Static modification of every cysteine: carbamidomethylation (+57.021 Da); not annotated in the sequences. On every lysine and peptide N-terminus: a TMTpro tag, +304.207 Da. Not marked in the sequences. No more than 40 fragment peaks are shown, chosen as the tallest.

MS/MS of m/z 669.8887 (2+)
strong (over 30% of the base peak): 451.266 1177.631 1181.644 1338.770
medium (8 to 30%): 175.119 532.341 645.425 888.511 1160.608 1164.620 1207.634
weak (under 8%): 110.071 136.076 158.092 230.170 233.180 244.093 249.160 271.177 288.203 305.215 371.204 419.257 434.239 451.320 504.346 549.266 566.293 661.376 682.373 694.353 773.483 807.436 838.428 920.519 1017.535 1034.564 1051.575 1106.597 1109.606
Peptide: NIIQDYIR, 0.99
Mods: only the fixed ones; Formula: C54[13C]7H100N14[15N]2O17; Calculated mass: 1337.7628 Da; Precursor error: +0.0 ppm; Matched intensity: 43%; Bond coverage: 7 of 7; Stretches of unproven order: none
Fragment ions:
1338.770: p
451.266: y3
888.511: b5
175.119: y1
532.341: b2
645.425: b3
136.076: Imm-Y
419.257: b1
1051.575: b6
807.436: y6
920.519: y7
566.293: y4
271.177: y2-NH3
694.353: y5
504.346: a2
773.483: b4
158.092: y1-NH3
305.215: cleaved tag
661.376: p-NH3++
288.203: y2
549.266: y4-NH3
434.239: y3-NH3

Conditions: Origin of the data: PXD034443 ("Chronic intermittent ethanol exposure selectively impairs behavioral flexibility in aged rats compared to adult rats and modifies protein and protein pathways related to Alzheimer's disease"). Organism(s): Rattus norvegicus. Conditions of this sample: material: hippocampus; time: aged (70 weeks old at start); tmt mix: ethanol gavage and water gavage rats; fraction: 6. Digestion of the proteins employed trypsin. The instrument in this experiment was Q Exactive HF.